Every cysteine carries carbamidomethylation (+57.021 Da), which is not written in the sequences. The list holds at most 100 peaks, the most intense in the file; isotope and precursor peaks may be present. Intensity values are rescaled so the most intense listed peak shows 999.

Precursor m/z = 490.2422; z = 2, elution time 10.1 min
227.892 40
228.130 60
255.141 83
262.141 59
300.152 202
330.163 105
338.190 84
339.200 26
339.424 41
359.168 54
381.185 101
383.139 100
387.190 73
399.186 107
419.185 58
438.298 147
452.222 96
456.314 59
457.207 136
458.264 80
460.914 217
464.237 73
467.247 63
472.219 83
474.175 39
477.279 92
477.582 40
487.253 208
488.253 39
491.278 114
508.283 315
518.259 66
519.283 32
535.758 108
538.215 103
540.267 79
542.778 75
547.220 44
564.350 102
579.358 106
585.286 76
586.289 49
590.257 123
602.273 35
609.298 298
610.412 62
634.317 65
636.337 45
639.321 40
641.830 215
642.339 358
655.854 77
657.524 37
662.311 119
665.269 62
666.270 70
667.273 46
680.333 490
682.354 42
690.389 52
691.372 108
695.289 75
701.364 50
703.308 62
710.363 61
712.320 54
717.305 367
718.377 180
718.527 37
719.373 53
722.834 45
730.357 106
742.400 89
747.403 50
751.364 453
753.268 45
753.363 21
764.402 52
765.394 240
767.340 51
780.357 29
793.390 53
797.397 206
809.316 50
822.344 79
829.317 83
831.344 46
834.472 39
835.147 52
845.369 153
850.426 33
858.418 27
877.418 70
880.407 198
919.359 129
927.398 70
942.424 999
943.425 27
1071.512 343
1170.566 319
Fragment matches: 609.30 = y(5) | 680.33 = y(6) | 751.36 = y(7) | 880.41 = y(8) | 300.15 = b(3) | 662.31 = y(6)-H2O
ID: VEAAAAEYR
P(correct): 90%
Not ruled out: -
Modifications: none
Calculated monoisotopic mass: 978.4771 Da
Explained intensity: 16%
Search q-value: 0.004
Source protein: non-specific serine/threonine protein kinase (PDIGIT_LOCUS6136, A0A9W4UBR4)
Location: 829-837
Order taken from the database: A5-R9

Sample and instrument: Origin (species): Periconia digitata. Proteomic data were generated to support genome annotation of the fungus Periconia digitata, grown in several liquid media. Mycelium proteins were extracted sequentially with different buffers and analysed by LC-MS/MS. Sample details: strain: Y3 (CNCM I-4278); material: mycelium. The peptides result from digestion with trypsin. For these measurements the instrument was timsTOF Pro.